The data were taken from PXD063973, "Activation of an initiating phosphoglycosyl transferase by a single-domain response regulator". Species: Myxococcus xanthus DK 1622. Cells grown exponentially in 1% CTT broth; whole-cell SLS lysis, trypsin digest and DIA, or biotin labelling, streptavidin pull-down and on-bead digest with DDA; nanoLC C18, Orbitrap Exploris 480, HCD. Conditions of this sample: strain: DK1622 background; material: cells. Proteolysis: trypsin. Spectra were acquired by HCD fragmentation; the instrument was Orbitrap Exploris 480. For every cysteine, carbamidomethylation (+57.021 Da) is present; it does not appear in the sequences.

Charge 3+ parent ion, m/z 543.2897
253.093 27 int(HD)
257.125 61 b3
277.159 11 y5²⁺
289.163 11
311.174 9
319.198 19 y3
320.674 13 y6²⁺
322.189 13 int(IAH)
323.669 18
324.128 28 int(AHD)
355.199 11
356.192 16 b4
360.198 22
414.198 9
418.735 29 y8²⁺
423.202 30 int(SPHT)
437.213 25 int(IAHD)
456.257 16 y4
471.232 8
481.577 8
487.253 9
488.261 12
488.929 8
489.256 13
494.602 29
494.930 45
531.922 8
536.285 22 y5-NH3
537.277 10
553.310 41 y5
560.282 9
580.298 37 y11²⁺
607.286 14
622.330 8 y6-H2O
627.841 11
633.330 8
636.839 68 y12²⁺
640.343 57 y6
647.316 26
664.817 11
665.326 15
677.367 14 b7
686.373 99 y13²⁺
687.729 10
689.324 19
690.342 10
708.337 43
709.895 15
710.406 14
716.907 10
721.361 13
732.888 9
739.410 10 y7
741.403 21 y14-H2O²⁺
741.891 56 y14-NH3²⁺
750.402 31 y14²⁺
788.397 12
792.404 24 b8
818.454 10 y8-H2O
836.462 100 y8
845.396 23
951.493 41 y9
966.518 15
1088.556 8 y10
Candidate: GAQVIAHDPVSPHTAK
Estimated confidence: 99%
Next best: none close
PTMs: none
Chemical formula: C71H114N22O22
Bonds covered: 12 of 15
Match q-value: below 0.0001
Source protein: UDP-glucose 6-dehydrogenase (MXAN_1048, Q1DDG4)
Location: 343-358
Protein's organism: Myxococcus xanthus
Order not shown by the fragments: G1-A2, T14-K16